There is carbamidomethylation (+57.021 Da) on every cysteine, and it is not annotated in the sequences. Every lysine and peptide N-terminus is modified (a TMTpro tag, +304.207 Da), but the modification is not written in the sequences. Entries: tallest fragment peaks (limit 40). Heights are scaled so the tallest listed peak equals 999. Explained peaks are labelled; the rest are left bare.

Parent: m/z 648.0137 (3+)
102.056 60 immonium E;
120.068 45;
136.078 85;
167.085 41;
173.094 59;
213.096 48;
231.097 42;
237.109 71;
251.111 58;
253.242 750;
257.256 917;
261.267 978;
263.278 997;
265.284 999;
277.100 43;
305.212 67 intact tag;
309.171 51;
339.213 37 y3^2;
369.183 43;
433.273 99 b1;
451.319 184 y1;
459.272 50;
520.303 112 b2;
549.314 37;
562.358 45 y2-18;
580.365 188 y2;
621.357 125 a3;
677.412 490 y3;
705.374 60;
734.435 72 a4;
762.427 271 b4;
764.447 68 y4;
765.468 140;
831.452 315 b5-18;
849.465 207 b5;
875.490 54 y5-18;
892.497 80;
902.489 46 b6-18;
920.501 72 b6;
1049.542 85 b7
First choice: QSELSAEESPEK
Reliability: confident
Also possible: none
Monoisotopic mass: 1941.0188 Da
Precursor error: +0.2 ppm
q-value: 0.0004

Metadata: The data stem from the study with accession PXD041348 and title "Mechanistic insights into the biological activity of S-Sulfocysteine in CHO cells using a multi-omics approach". The sample comes from Cricetulus griseus. Cell pellets lysed in RIPA, reduced/alkylated, on-bead trypsin digestion (KingFisher), TMTpro 16plex labeling, mixed, high-pH reversed-phase fractionation; nanoLC on Aurora C18 column with timsTOF Pro in DDA-PASEF positive mode. The sample: run type: fraction series; strain: CHO-K1 GS; material: cells; extract: tryptic peptides, high pH reversed-phase fraction; fraction: fraction 1. Peptides were produced with trypsin as the protease. These spectra were measured on timsTOF Pro.